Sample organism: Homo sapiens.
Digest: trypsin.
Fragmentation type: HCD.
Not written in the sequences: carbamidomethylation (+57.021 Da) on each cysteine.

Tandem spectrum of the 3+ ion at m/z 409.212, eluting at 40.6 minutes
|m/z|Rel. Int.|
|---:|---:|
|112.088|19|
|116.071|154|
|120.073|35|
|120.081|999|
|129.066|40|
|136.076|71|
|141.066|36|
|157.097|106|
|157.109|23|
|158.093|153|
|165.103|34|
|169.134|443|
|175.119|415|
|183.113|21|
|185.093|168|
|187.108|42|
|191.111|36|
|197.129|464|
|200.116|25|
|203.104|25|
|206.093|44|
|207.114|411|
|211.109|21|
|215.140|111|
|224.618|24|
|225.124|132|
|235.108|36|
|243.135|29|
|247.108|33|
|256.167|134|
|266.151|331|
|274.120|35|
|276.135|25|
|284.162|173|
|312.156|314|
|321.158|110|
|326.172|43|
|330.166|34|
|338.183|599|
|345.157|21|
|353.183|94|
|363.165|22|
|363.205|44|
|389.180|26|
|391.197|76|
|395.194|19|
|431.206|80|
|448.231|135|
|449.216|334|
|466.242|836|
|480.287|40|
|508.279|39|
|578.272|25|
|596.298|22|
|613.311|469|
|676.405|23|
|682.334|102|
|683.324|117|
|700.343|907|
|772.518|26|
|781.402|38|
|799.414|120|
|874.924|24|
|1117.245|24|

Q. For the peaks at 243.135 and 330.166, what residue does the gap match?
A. Between the peaks lies a gap of 87.031, matching serine (S), for which the residue mass is 87.032.

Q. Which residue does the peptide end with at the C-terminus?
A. That is arginine (R).

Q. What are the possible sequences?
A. ELSPVSFQYR
Confidence: very high
Alternatives: none

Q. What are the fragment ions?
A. imm(R-NH3) (112.088); imm(F) (120.081); imm(Y) (136.076); internal-SP-CO (157.097); y1-H2O (157.109); y1-NH3 (158.093); internal-PV-CO (169.134); y1 (175.119); internal-SP (185.093); internal-VS (187.108); internal-PV (197.129); internal-SF-CO (207.114); a2 (215.140); b2-H2O (225.124); internal-SF (235.108); b2 (243.135); internal-SPV-H2O (266.151); internal-FQ (276.135); internal-SPV (284.162); b3-H2O (312.156); y2-NH3 (321.158); b3 (330.166); y2 (338.183); internal-SFQ-H2O (345.157); internal-SFQ (363.165); y3-H2O (448.231); y3-NH3 (449.216); y3 (466.242); b5-H2O (508.279); parent++ (613.311); y5-H2O (682.334); y5 (700.343); y6-H2O (781.402); y6 (799.414)